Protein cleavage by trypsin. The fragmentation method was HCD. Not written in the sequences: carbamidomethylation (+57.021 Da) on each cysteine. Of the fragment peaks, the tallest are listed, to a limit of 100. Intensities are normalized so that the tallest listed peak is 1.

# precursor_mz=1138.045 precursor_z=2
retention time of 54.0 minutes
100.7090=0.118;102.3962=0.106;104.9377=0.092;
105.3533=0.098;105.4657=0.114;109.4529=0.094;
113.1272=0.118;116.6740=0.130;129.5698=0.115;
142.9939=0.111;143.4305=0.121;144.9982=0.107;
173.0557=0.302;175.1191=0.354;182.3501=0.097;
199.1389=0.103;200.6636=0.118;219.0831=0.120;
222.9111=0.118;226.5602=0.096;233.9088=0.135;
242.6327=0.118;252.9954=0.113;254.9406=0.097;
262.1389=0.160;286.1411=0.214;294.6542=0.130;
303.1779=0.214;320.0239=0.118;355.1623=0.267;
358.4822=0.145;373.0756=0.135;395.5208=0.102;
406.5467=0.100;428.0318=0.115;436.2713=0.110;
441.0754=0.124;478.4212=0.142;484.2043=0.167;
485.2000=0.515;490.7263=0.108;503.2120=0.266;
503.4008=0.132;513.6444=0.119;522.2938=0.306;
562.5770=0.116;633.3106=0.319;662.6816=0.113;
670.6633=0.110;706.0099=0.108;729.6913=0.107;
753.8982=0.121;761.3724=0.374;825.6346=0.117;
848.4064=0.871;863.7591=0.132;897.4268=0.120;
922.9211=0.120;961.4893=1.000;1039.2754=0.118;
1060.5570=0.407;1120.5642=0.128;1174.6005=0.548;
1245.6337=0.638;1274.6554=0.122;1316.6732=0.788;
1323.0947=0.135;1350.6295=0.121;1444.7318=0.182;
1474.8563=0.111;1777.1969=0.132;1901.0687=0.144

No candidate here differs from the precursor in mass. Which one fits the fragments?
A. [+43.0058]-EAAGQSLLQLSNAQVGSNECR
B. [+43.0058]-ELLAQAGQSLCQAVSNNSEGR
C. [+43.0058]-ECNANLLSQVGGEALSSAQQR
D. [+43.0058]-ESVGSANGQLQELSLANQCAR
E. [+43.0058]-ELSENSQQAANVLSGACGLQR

Pick E, [+43.0058]-ELSENSQQAANVLSGACGLQR. The counts of b and y ions that match are 2 for A, 3 for B, 3 for C, 3 for D and 13 for E.

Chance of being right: 99%
Assigned peaks: 173.0557 [b1], 175.1191 [y1], 286.1411 [b2], 303.1779 [y2], 355.1623 [b3-H2O], 484.2043 [b4-H2O], 633.3106 [y5], 761.3724 [y7], 848.4064 [y8], 961.4893 [y9], 1060.5570 [y10], 1174.6005 [y11], 1245.6337 [y12], 1316.6732 [y13], 1444.7318 [y14]